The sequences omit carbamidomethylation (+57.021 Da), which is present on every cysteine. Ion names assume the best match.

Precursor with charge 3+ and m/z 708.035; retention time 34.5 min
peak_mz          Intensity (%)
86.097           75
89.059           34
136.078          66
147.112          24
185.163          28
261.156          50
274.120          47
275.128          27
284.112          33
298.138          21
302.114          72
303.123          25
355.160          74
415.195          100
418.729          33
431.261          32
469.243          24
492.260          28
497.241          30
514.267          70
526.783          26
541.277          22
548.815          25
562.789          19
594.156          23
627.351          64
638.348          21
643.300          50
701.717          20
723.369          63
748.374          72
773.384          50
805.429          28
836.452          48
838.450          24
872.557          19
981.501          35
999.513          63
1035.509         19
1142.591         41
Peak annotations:
147.11: y1
261.16: y2
431.26: y4
723.37: y6
836.45: y7
418.73: y7^2+
999.51: y8
748.37: y14^2+
302.11: b2
415.20: b3
514.27: b4
627.35: b5
981.50: b9
562.79: y10-17^2+
274.12: a2
355.16: internal PDAA
86.10: imm L/I
136.08: imm Y
Suggested sequence: DWLVIPDAAAAYIYEAVNK
Est. probability: 0.99
Molecular formula: C100H148N22O29
Matched intensity: 62%
Bond coverage: 11 of 18
Measured neutral mass: 2121.083 Da
Order not shown by the fragments: D1-W2, P6-A9, Y14-E15, A16-V17

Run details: The proteins underwent trypsin digestion. The data were collected using CID fragmentation.